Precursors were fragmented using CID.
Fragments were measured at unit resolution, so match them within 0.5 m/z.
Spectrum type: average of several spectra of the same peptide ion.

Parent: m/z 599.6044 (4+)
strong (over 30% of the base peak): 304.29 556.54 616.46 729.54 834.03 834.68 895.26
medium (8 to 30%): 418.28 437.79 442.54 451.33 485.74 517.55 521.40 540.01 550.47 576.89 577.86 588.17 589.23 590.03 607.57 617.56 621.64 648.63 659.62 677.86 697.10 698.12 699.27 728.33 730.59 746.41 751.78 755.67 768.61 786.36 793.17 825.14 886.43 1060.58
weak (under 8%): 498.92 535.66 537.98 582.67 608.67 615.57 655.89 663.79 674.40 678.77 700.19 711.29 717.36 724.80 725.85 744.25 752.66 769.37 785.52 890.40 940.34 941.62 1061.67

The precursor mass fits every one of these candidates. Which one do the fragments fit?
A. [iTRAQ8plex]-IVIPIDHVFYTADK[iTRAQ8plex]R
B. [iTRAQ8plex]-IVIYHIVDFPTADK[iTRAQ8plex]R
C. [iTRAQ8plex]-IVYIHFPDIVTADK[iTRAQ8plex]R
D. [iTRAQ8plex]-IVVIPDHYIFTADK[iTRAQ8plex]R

D, namely [iTRAQ8plex]-IVVIPDHYIFTADK[iTRAQ8plex]R.

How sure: very high
Ions assigned: 607.57 y2, 304.29 y2++, 521.40 y6++, 577.86 y7++, 659.62 y8++, 728.33 y9++, 785.52 y10++, 834.03 y11++, 556.54 y11+++, 940.34 y13++, 418.28 b1, 517.55 b2, 616.46 b3, 729.54 b4, 941.62 b6, 540.01 b7++, 621.64 b8++, 677.86 b9++, 751.78 b10++, 895.26 b13++, 608.67 y2 isotope, 617.56 b3 isotope, 730.59 b4 isotope